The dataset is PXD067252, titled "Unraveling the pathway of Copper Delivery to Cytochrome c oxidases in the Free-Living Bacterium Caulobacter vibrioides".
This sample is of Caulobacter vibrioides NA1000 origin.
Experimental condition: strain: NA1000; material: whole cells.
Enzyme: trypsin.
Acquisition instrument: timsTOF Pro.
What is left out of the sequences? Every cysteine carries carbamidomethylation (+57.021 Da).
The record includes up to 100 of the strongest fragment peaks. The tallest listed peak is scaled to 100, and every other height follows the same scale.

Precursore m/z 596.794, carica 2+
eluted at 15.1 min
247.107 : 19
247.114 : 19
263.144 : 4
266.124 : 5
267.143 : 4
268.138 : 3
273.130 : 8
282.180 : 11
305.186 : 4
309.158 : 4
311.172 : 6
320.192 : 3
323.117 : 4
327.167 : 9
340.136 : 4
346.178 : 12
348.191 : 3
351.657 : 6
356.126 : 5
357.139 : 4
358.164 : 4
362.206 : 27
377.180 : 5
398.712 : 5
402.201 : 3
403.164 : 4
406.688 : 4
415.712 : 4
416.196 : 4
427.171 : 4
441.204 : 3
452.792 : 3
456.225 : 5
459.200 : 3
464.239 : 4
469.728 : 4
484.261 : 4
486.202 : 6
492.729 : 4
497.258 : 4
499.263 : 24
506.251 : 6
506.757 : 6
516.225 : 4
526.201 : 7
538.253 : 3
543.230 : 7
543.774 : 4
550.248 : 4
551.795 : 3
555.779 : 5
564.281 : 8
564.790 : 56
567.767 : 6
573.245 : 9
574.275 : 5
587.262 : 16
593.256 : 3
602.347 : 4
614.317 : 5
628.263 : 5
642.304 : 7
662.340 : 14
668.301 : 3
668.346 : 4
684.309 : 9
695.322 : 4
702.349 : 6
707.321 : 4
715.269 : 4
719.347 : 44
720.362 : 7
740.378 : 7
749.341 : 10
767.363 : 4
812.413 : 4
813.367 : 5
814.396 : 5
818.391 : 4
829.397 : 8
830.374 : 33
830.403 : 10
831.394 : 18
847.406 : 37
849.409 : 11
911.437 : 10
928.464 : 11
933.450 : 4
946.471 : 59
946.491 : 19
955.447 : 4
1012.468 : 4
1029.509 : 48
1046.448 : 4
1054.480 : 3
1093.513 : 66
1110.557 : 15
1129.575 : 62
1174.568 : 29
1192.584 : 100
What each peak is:
247.114: b_2
282.180: b_3-CH4SO
305.186: y_3
346.178: b_3
362.206: y_4
416.196: b_7^2
456.225: b_4-H2O
459.200: int. YHGT
499.263: y_5
538.253: y_10-H2O^2
719.347: y_7
813.367: b_7-H2O
829.397: y_8-H2O
830.374: y_8-NH3
831.394: b_7
847.406: y_8
928.464: y_9-H2O
946.471: y_9
1029.509: y_10-CH4SO
1093.513: y_10
1192.584: precursor
What it could be:
  VM(ox)VQGYHGTGK	very strong, 99%
Mods: oxidation on M2 | Share of listed intensity explained: 48% | Bonds covered: 7 of 10 | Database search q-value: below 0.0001 | From protein: Cobaltochelatase subunit CobS (CCNA_03115, A0A0H3CCB1) | Species: Caulobacter vibrioides | Neutral mass: 1191.573 Da | Stretches of unproven order: G5-Y6, T9-K11